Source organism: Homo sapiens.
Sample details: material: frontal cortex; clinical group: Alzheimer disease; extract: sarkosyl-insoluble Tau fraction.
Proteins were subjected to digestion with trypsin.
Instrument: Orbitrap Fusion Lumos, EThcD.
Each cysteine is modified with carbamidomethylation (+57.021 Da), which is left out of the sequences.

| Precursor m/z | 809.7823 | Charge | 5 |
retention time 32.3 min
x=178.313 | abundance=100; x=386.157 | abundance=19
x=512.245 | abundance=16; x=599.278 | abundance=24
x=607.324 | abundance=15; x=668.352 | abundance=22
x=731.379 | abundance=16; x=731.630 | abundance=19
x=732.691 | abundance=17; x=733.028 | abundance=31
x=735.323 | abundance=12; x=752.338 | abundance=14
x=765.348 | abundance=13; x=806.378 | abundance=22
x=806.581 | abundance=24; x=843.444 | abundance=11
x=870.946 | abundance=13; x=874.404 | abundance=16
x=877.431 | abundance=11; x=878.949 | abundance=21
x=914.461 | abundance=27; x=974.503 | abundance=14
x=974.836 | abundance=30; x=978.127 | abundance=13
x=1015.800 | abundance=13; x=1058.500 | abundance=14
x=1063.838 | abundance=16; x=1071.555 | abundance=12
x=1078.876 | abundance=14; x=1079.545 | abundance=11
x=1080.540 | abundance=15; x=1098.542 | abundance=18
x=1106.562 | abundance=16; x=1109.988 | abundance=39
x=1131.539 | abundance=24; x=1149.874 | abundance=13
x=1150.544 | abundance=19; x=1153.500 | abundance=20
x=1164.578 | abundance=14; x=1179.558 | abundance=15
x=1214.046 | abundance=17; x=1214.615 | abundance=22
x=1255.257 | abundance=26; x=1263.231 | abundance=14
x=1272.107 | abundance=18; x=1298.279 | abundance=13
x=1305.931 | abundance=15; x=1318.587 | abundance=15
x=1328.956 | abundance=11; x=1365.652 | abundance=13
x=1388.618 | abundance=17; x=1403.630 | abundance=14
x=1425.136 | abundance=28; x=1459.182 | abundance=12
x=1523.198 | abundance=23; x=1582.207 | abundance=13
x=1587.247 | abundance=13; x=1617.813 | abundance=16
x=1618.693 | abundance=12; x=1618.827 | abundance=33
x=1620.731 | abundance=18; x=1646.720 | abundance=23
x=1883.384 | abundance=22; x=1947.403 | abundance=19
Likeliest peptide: HEEVSQFKEEGDASEDSPLSSASSQAVTPDEQPTLGKK (0.90)
Theoretical neutral mass: 4043.8720 Da | Matched intensity: 33% | Protein match: Ermin (ERMN, Q8TAM6) | Protein's organism: Homo sapiens
Peaks accounted for: y11++ (607.324), y16++ (843.444), y17++ (878.949), y26+++ (877.431), z17++ (870.946), z18++ (914.461), z22++ (1106.562), z25++ (1272.107), z33+++ (1149.874), c4 (512.245), c5 (599.278), c7 (874.404), c9 (1131.539), c13++ (752.338), c20++ (1109.988), c21++ (1153.500), c27++ (1425.136), c36+++ (1263.231), c37+++ (1305.931), p-NH3^5 (806.378), p-NH3^5 M+1 (806.581)